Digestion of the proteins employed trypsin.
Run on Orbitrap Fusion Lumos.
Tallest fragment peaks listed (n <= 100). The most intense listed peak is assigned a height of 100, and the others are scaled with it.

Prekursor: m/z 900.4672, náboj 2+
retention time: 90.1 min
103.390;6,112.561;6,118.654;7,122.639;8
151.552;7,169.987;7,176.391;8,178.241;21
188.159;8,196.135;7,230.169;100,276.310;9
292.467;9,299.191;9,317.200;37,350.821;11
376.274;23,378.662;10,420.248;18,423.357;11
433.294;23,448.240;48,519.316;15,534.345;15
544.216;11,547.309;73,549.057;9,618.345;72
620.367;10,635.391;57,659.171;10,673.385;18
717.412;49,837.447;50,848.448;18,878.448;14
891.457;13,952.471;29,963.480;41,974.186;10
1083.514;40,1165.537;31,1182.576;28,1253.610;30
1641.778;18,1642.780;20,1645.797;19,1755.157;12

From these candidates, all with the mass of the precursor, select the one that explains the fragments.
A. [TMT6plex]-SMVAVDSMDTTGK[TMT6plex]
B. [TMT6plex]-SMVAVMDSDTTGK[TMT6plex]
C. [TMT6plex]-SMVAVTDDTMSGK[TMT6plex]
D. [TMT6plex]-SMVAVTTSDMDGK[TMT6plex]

Answer: B

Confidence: very strong, 99%
Fragment ions: cleaved tag (230.169), b3 (547.309), b4 (618.345), y4 (635.391), y6 (837.447), b5 (717.412), b2 (448.240), b7 (963.480), y8 (1083.514), b1 (317.200), b9 (1165.537), y10 (1253.610), y7 (952.471), y9 (1182.576), y1 (376.274), y2 (433.294), b6 (848.448), a2 (420.248), a3 (519.316), y3 (534.345), precursor-H2O++ (891.457)